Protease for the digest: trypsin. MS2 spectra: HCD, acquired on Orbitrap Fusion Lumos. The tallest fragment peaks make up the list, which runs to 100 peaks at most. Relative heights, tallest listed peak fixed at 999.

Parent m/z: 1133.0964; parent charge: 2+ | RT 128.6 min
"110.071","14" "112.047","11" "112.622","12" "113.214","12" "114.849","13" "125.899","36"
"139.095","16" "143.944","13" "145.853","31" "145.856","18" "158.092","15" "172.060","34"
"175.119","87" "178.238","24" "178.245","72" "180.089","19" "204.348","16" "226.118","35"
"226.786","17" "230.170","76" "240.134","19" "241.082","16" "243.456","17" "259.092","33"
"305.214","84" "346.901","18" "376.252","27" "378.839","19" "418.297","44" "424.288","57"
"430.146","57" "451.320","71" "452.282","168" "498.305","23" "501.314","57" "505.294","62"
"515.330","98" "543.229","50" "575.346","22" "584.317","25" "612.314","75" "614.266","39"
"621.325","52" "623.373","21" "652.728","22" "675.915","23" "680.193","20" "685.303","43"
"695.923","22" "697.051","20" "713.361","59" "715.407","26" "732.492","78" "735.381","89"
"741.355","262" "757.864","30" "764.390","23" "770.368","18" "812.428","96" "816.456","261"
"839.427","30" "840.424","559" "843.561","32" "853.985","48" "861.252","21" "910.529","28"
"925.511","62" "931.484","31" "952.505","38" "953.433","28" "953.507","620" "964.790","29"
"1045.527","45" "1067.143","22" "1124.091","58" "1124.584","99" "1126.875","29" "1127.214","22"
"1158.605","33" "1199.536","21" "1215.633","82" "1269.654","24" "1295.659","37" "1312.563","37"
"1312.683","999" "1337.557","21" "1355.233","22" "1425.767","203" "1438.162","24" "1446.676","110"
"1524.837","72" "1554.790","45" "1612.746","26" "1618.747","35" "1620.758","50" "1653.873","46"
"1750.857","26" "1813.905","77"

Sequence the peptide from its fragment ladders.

With a charge of 2+, the precursor at m/z 1133.0964 amounts to 2264.178 Da as a neutral molecule.

We read the y series from the C-terminus, starting from water plus a proton (19.018):
y1 175.119: +156.101 = R
y? 515.330: +340.211 = a gap (residues unknown)
y? 715.407: +200.077 = a gap that could be A + E
y? 816.456: +101.049 = T
y? 931.484: +115.028 = D
y? 1045.527: +114.043 = N
y? 1158.605: +113.078 = L/I
y? 1215.633: +57.028 = G
y? 1312.683: +97.050 = P
y? 1425.767: +113.084 = L/I
y? 1524.837: +99.070 = V
y? 1653.873: +129.036 = E
y? 1813.905: +160.032 = C(+57.02)
End of the y ladder to MH+: 451.28 = F with the terminal +304.21

Here is the b series, read from the N-terminus and starting from a proton (1.007):
b1 452.282: +451.275 = F with the terminal +304.21
b2 612.314: +160.032 = C(+57.02)
b3 741.355: +129.041 = E
b4 840.424: +99.069 = V
b5 953.507: +113.083 = L/I
b? 1750.857: +797.350 = a gap (residues unknown)

These singly charged ions give only part of the sequence: (tmtpro)-FC(cam)EVLPGLNDT{200.077}{340.211}R. L is written for L/I.

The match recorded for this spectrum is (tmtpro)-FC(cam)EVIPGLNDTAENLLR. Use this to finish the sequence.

AE accounts for the 200.077 gap (calc. 200.080).
NLL accounts for the 340.211 gap (calc. 340.211).
Total: 2264.180 Da calculated, 2264.178 Da from the precursor.

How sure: secure
Assignments: 1312.683: y12; 953.507: b5; 840.424: b4; 741.355: b3; 816.456: y7; 1425.767: y13; 452.282: b1; 1124.584: p-NH3++; 515.330: y4; 812.428: a4; 175.119: y1; 305.214: whole tag; 1215.633: y11; 1813.905: y16; 612.314: b2; 1524.837: y14; 925.511: a5; 713.361: a3; 1124.091: p-H2O++; 424.288: a1; 1653.873: y15; 1045.527: y9; 1295.659: y12-NH3; 1158.605: y10; 931.484: y8; 1750.857: b13; 715.407: y6; 584.317: a2; 498.305: y4-NH3; 158.092: y1-NH3